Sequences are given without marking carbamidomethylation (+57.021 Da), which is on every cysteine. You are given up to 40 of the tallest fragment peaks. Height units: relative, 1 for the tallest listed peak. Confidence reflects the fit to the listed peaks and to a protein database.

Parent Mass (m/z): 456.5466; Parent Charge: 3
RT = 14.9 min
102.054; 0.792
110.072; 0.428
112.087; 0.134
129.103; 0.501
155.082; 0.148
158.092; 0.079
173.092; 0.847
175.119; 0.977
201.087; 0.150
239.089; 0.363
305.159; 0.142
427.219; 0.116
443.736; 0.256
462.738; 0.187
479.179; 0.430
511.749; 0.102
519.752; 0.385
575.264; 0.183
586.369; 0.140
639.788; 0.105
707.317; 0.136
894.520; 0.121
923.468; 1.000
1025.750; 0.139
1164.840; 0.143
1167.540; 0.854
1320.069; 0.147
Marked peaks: 175.119 y1+ +R; 305.159 y4++ +RYD; 923.468 y7+ +AKD; 519.752 y8++ +D; 1167.540 y9+ +E; 201.087 b2+ +AE; 158.092 y1-NH3+; 707.317 y5-NH3+; 575.264 y9-H2O++; 639.788 y10-H2O++; 173.092 a2+; 102.054 imm E; 112.087 imm R-NH3
Peptide: AEEDAKDRYDR
Conf.: 0.99
Next best: none found
Precursor mass error: +4.9 ppm
Matched intensity: 64%
Bond coverage: 5 of 10
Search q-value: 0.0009
From protein: Pyruvate:ferredoxin (Flavodoxin) oxidoreductase (nifJ, A0AAE6IUL6)
Position in protein: 1185-1195
Order not shown by the fragments: A1-E2, A5-D7, R8-D10

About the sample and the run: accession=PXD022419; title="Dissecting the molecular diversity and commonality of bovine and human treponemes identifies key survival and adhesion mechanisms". Recorded for this sample: material: cell pellet. The enzyme used for digestion was trypsin. The peptides were measured on Q Exactive.